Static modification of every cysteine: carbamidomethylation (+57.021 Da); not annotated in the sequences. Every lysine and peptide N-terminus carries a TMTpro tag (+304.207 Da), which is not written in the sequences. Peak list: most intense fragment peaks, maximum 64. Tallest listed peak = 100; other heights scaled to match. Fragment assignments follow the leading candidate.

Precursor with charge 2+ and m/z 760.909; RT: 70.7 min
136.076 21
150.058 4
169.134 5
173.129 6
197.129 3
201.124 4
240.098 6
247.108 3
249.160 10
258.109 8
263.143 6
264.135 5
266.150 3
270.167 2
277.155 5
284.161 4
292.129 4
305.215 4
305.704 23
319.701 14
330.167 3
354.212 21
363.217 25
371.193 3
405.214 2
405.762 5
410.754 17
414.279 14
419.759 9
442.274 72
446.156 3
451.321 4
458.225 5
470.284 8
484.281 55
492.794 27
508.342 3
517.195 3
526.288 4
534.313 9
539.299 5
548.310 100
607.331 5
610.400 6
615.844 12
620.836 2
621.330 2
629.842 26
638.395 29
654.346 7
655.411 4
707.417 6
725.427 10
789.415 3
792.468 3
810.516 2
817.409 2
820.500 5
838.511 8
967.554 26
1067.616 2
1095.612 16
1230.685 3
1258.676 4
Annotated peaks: {"548.310": "b7²⁺", "442.274": "b1", "484.281": "b6²⁺", "638.395": "b3", "629.842": "b8²⁺", "967.554": "b6", "136.076": "Imm-Y", "410.754": "b5-H2O²⁺", "1095.612": "b7", "414.279": "a1", "249.160": "YL-CO internal", "725.427": "b4", "419.759": "b5²⁺", "838.511": "b5", "258.109": "EQ internal", "654.346": "PVSLEQ internal", "173.129": "SL-CO internal", "707.417": "b4-H2O", "610.400": "a3", "263.143": "y2", "240.098": "EQ-H2O internal", "539.299": "b7-H2O²⁺", "820.500": "b5-H2O", "458.225": "SLEQ internal", "277.155": "YL internal", "264.135": "QY-CO internal", "169.134": "PV-CO internal", "292.129": "QY internal", "201.124": "SL internal", "284.161": "PVS internal", "1258.676": "b8", "526.288": "PVSLE internal", "150.058": "y1", "305.215": "tag ion", "330.167": "SLE internal", "197.129": "PV internal", "371.193": "LEQ internal", "266.150": "PVS-H2O internal", "1230.685": "a8", "620.836": "b8-H2O²⁺", "810.516": "a5", "405.214": "QYL internal", "621.330": "b8-NH3²⁺", "1067.616": "a7"}
Top candidate: HPVSLEQYLM
Confidence: very high
Could also be: none found
PTMs: only the fixed ones; Molecular formula: C63[13C]7H110N14[15N]2O19S; Explained intensity: 75%; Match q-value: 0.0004; Observed mass: 1519.803 Da; Order taken from the database: P2-V3

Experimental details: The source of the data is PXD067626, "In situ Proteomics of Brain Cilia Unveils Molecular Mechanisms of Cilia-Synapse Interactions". Sampled organism(s): Mus musculus. Sample details: extract: streptavidin-enriched biotinylated proteins; fraction: fraction 6. Proteolysis was carried out with trypsin. Ion dissociation was performed by HCD.